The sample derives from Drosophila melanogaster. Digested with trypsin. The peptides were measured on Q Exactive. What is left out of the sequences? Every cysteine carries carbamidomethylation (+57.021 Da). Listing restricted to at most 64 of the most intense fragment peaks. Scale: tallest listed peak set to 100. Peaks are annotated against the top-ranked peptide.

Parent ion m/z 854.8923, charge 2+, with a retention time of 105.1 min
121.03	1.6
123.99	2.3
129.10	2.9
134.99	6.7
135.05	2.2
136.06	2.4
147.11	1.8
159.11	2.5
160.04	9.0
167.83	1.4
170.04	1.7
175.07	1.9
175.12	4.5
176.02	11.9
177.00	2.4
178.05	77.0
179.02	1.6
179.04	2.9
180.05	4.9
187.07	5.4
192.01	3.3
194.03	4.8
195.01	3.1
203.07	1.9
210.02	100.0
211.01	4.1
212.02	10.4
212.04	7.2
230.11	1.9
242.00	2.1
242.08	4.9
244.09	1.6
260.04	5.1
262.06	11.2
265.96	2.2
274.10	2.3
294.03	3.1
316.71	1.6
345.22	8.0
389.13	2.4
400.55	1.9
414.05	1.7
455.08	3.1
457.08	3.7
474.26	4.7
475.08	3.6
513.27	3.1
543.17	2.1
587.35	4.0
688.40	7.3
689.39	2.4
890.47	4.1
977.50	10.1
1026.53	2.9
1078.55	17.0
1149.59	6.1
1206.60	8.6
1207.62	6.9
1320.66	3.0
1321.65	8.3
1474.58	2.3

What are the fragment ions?
y1 +R 175.12
y3 +GL 345.22
y4 +E 474.26
y5 +L 587.35
y6 +T 688.40
y7 +W(ox) 890.47
y8 +S 977.50
y9 +T 1078.55
y10 +A 1149.59
y11 +G 1206.60
y12 +N 1320.66
b2 +DS 203.07
b4 +GE 389.13
b3-H2O 242.08
b6-NH3 543.17
a2 175.07
internal GAT 230.11
internal SGE 274.10

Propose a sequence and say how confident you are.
{"DSGENGATSW(ox)TLEGLR": "90%"}

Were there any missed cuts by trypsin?
No.